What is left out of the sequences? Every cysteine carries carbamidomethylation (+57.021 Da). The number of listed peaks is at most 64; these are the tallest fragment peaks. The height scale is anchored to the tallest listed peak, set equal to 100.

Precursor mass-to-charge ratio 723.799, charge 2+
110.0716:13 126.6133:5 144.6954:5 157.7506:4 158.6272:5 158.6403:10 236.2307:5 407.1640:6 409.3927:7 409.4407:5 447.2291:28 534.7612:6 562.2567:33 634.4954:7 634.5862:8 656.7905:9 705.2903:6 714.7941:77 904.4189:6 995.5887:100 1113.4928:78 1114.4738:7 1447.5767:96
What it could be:
1. M[+15.9949]WCEDTAQPHR 60%
Measured neutral mass: 1445.583 Da
Peak identities: 1113.4928 y9 | 714.7941 p-H2O²⁺ | 110.0716 imm(H)

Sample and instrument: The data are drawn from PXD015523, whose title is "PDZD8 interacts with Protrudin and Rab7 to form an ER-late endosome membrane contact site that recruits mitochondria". In terms of species, the sample is from Homo sapiens. Digestion: trypsin. Spectra from Q Exactive Plus. Processing: isotope clusters collapsed and converted to charge 1; other peaks left as measured.